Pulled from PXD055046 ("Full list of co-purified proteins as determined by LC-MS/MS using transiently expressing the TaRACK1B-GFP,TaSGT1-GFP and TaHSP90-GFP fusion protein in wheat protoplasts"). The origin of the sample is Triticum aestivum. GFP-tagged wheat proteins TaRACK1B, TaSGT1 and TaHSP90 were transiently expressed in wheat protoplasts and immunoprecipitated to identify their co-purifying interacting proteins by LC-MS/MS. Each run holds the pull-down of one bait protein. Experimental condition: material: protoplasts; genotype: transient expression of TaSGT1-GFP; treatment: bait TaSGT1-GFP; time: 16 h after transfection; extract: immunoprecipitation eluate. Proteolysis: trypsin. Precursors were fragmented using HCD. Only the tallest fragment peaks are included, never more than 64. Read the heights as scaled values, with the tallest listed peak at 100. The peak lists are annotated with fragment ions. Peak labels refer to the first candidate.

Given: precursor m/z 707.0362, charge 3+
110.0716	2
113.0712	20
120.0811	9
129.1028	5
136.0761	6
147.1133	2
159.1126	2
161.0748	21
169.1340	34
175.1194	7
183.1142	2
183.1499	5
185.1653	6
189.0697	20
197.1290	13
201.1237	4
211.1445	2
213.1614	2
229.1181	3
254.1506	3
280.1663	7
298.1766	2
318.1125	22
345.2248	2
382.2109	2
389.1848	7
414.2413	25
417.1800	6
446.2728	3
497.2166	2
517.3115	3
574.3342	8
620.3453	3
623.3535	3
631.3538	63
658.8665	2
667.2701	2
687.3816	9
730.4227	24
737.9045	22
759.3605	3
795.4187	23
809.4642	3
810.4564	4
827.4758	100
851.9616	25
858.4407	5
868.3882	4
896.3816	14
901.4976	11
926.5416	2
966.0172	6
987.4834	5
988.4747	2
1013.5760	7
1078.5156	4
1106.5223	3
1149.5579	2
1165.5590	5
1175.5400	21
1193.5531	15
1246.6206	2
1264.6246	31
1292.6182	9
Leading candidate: no peptide assigned